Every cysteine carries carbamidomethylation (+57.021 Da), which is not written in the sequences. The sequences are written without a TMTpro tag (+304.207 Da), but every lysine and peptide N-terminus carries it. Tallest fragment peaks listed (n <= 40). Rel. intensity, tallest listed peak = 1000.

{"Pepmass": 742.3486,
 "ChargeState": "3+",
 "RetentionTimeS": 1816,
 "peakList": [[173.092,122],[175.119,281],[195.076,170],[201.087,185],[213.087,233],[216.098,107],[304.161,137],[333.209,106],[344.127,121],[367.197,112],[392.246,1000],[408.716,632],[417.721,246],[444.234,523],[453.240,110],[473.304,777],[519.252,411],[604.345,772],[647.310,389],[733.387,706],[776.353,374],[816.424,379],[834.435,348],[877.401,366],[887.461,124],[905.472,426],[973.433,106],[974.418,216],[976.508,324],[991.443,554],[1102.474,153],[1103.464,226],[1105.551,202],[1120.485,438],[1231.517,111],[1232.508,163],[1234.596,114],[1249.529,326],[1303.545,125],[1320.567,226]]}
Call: PAMETAAEENTEQSQER
Match confidence: 0.99
Other candidates: none
Mods: only the fixed ones
Chemical formula: C83[13C]7H146N24[15N]2O37S
Matched intensity: 74%
Source protein: Neuronal membrane glycoprotein M6-b (Gpm6b, P35803)
Position in protein: 3-19
Organism: Mus musculus
Precursor neutral mass: 2224.024 Da
Assigned peaks:
mz,ion
175.119,y1
304.161,y2
519.252,y4
647.310,y5
776.353,y6
877.401,y7
991.443,y8
1120.485,y9
1249.529,y10
1320.567,y11
473.304,b2
604.345,b3
733.387,b4
834.435,b5
905.472,b6
976.508,b7
1105.551,b8
1234.596,b9
973.433,y8-H2O
974.418,y8-NH3
1102.474,y9-H2O
1103.464,y9-NH3
1231.517,y10-H2O
1232.508,y10-NH3
1303.545,y11-NH3
816.424,b5-H2O
887.461,b6-H2O
173.092,TA internal
201.087,AE internal
216.098,NT internal

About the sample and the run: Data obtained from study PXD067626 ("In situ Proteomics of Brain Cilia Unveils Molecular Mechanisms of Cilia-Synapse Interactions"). The sample was taken from Mus musculus. The sample: extract: streptavidin-enriched biotinylated proteins; fraction: fraction 1. Digestion protease: trypsin. Ion dissociation was performed by HCD.